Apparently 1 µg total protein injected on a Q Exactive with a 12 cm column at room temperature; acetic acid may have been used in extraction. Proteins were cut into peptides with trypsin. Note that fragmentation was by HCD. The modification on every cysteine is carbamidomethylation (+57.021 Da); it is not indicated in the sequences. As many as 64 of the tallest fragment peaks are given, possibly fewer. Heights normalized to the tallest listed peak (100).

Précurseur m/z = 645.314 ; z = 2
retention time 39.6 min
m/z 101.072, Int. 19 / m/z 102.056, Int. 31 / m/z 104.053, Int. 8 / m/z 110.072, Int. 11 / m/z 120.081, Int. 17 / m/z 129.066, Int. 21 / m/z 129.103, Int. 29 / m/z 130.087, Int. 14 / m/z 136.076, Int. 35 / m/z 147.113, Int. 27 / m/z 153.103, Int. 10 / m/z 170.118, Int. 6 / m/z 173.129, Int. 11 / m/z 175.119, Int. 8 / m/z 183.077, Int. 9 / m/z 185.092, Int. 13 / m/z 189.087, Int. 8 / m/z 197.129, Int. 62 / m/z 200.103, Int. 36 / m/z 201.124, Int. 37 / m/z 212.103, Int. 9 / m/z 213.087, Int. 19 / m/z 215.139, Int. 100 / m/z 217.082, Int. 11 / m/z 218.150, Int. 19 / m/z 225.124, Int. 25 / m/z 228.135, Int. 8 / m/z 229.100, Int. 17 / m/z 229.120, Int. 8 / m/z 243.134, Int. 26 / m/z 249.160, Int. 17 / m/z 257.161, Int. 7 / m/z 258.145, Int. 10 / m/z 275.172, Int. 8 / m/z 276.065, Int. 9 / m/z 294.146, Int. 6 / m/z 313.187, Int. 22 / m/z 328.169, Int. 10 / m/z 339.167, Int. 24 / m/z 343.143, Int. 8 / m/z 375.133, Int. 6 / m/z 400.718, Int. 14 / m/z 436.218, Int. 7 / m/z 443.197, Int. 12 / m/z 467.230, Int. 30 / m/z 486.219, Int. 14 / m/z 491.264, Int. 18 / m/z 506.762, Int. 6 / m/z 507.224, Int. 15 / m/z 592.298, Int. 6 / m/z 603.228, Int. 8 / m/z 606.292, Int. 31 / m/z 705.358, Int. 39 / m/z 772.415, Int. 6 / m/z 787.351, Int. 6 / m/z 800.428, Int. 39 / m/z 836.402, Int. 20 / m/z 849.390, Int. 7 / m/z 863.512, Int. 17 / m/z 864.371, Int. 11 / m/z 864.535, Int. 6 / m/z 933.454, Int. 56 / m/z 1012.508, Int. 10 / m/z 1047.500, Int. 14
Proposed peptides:
1. EINPMVDCIAK - 99%
Modifications: only the fixed ones
Calculated monoisotopic mass: 1288.6155 Da
Intensity explained: 55%
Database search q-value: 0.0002
Measured neutral mass: 1288.613 Da
What each peak is:
m/z 101.072, Int. 19 = unknown / m/z 102.056, Int. 31 = a(1) / m/z 104.053, Int. 8 = Imm-M / m/z 110.072, Int. 11 = unknown / m/z 120.081, Int. 17 = unknown / m/z 129.066, Int. 21 = unknown / m/z 129.103, Int. 29 = y(1)-H2O / m/z 130.087, Int. 14 = y(1)-NH3 / m/z 136.076, Int. 35 = unknown / m/z 147.113, Int. 27 = y(1) / m/z 153.103, Int. 10 = unknown / m/z 170.118, Int. 6 = unknown / m/z 173.129, Int. 11 = unknown / m/z 175.119, Int. 8 = unknown / m/z 183.077, Int. 9 = unknown / m/z 185.092, Int. 13 = unknown / m/z 189.087, Int. 8 = unknown / m/z 197.129, Int. 62 = unknown / m/z 200.103, Int. 36 = unknown / m/z 201.124, Int. 37 = y(2)-NH3 / m/z 212.103, Int. 9 = internal-NP / m/z 213.087, Int. 19 = unknown / m/z 215.139, Int. 100 = a(2) / m/z 217.082, Int. 11 = unknown / m/z 218.150, Int. 19 = y(2) / m/z 225.124, Int. 25 = b(2)-H2O / m/z 228.135, Int. 8 = internal-IN / m/z 229.100, Int. 17 = internal-PM / m/z 229.120, Int. 8 = unknown / m/z 243.134, Int. 26 = b(2) / m/z 249.160, Int. 17 = unknown / m/z 257.161, Int. 7 = unknown / m/z 258.145, Int. 10 = unknown / m/z 275.172, Int. 8 = unknown / m/z 276.065, Int. 9 = internal-DC / m/z 294.146, Int. 6 = unknown / m/z 313.187, Int. 22 = unknown / m/z 328.169, Int. 10 = internal-PMV / m/z 339.167, Int. 24 = b(3)-H2O / m/z 343.143, Int. 8 = internal-NPM / m/z 375.133, Int. 6 = internal-VDC / m/z 400.718, Int. 14 = unknown / m/z 436.218, Int. 7 = b(4)-H2O / m/z 443.197, Int. 12 = internal-PMVD / m/z 467.230, Int. 30 = y(8)^2 / m/z 486.219, Int. 14 = unknown / m/z 491.264, Int. 18 = y(4) / m/z 506.762, Int. 6 = unknown / m/z 507.224, Int. 15 = unknown / m/z 592.298, Int. 6 = unknown / m/z 603.228, Int. 8 = internal-PMVDC / m/z 606.292, Int. 31 = y(5) / m/z 705.358, Int. 39 = y(6) / m/z 772.415, Int. 6 = unknown / m/z 787.351, Int. 6 = unknown / m/z 800.428, Int. 39 = unknown / m/z 836.402, Int. 20 = y(7) / m/z 849.390, Int. 7 = unknown / m/z 863.512, Int. 17 = unknown / m/z 864.371, Int. 11 = unknown / m/z 864.535, Int. 6 = unknown / m/z 933.454, Int. 56 = y(8) / m/z 1012.508, Int. 10 = unknown / m/z 1047.500, Int. 14 = y(9)